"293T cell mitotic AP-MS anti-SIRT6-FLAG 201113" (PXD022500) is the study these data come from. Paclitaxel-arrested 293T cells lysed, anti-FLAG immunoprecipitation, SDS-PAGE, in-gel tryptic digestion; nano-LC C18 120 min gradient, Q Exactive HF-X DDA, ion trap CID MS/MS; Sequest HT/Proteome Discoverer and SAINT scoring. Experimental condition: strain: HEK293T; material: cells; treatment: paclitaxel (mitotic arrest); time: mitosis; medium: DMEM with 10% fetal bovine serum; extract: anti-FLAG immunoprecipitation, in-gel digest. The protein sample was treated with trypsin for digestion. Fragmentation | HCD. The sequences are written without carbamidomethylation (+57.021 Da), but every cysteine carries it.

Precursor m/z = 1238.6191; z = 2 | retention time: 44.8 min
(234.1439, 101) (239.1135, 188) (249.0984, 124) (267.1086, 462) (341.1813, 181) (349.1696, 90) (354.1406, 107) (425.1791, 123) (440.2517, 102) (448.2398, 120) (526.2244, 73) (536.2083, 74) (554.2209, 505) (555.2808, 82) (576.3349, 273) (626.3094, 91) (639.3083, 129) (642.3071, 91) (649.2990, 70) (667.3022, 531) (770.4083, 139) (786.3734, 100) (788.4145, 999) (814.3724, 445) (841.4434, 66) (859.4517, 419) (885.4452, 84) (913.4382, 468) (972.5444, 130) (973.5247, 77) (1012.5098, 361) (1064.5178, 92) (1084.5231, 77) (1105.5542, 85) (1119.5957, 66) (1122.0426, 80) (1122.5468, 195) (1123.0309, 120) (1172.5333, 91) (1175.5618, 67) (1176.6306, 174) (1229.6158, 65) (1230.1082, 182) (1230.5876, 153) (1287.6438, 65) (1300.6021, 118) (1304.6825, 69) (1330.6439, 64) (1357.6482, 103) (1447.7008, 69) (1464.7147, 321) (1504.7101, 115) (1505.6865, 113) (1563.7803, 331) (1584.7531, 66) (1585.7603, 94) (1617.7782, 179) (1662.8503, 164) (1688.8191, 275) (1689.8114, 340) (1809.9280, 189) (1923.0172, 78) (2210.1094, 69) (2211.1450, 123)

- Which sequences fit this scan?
  HESAEIFVVCQGFLAPDKVDSK - 99%

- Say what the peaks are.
  * 234.1439 = y2
* 349.1696 = y3
* 448.2398 = y4
* 576.3349 = y5
* 788.4145 = y7
* 859.4517 = y8
* 972.5444 = y9
* 1119.5957 = y10
* 1176.6306 = y11
* 1304.6825 = y12
* 1464.7147 = y13
* 1563.7803 = y14
* 1662.8503 = y15
* 1809.9280 = y16
* 1923.0172 = y17
* 2210.1094 = y20
* 1105.5542 = y20^2
* 267.1086 = b2
* 354.1406 = b3
* 425.1791 = b4
* 554.2209 = b5
* 667.3022 = b6
* 814.3724 = b7
* 913.4382 = b8
* 1012.5098 = b9
* 1172.5333 = b10
* 1300.6021 = b11
* 1504.7101 = b13
* 1617.7782 = b14
* 1688.8191 = b15
* 1064.5178 = b19^2
* 1122.0426 = b20^2
* 770.4083 = y7-H2O
* 841.4434 = y8-H2O
* 1287.6438 = y12-NH3
* 1447.7008 = y13-NH3
* 249.0984 = b2-H2O
* 536.2083 = b5-H2O
* 649.2990 = b6-H2O
* 239.1135 = a2
* 526.2244 = a5
* 639.3083 = a6
* 786.3734 = a7
* 885.4452 = a8
* 1229.6158 = prec-H2O^2
* 1230.1082 = prec-NH3^2
* 341.1813 = PDK internal
* 440.2517 = PDKV internal
* 555.2808 = PDKVD internal
* 642.3071 = PDKVDS internal
* 1122.5468 = b20^2+i
* 1689.8114 = b15+i

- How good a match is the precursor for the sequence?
  The theoretical m/z is 1238.6125, which gives an error of +5.3 ppm.

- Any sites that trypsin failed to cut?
  1 skipped, after K18.

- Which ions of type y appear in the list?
  y2, y3, y4, y5, y7, y8, y9, y10, y11, y12, y13, y14, y15, y16, y17 and y20.